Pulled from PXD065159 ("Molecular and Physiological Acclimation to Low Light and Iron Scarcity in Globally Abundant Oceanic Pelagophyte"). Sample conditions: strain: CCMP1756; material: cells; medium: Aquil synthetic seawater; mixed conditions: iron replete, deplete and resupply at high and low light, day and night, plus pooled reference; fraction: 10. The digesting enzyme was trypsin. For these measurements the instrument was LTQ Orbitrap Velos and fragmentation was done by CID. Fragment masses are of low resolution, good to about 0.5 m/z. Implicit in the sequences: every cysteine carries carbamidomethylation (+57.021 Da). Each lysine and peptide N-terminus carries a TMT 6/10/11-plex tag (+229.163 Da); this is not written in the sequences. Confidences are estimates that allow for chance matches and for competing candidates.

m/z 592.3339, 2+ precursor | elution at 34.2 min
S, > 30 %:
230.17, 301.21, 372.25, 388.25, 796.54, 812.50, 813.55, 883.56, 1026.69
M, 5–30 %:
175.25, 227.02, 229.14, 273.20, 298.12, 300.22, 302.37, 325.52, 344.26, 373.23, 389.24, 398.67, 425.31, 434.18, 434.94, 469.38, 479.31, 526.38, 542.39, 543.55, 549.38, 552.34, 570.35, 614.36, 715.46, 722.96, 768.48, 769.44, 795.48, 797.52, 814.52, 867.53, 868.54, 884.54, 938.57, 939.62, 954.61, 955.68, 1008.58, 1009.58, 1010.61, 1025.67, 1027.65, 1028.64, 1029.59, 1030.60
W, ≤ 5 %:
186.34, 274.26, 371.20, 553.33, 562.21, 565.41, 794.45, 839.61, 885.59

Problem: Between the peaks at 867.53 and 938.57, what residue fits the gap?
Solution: Gap 71.04: alanine (A), residue mass 71.04.

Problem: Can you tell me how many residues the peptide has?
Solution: 10 residues in total.

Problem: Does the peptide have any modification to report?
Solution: Modifications to report: none.

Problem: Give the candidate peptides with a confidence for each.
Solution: {"AAPTPEAAAR": 0.99}

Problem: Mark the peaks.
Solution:
* 812.50 = y8
* 372.25 = b2
* 301.21 = b1
* 388.25 = y4
* 883.56 = y9
* 813.55 = y8 13C
* 796.54 = b6
* 273.20 = a1
* 344.26 = a2
* 797.52 = b6 13C
* 542.39 = a4
* 1009.58 = b9
* 867.53 = b7
* 768.48 = a6
* 884.54 = y9 13C
* 614.36 = y6
* 373.23 = b2 13C
* 938.57 = b8
* 389.24 = y4 13C
* 552.34 = b4-H2O
* 300.22 = y3-NH3
* 229.14 = y2-NH3
* 469.38 = b3
* 939.62 = b8 13C
* 1010.61 = b9 13C
* 175.25 = y1
* 715.46 = y7
* 868.54 = b7 13C
* 795.48 = y8-NH3
* 570.35 = b4
* 371.20 = y4-NH3
* 794.45 = y8-H2O
* 839.61 = a7

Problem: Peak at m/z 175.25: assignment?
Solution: m/z: 175.25 | Ion: y1 | Description: the last residue (R), charge 1+

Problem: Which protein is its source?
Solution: Tripeptidyl-peptidase II (PCAL00307_LOCUS17511, A0A7S4A349), residues 1124 to 1133 (other genes whose proteins hold it: 1).